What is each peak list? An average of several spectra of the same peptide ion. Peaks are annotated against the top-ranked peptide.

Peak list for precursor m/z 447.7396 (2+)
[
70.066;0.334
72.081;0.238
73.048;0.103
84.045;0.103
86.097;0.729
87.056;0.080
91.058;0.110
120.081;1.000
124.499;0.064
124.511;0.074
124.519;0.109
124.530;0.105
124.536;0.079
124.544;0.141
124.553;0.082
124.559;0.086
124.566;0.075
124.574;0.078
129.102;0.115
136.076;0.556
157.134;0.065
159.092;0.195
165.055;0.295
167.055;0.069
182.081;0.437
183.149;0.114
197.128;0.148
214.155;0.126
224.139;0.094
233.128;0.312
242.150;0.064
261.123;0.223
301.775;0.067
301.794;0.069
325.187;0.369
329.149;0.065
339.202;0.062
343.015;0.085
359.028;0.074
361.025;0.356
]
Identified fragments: y1 +Y at 182.081, y2 +F at 329.149, b2 +QL at 242.150, b3 +P at 339.202, b2-H2O at 224.139, a2 at 214.155, internal-PLN at 325.187, immonium P at 70.066, immonium Q-NH3 at 84.045, immonium L/I at 86.097, immonium N at 87.056, immonium F at 120.081, immonium Y at 136.076
Top hit: QLPLNFY - confident, 98%
Mods: none
Theoretical neutral mass: 893.4647 Da
Bond coverage: 4 of 6
Source protein: Proline--tRNA ligase (proS, P16659)

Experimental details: Species: Escherichia coli. Fragmented by HCD.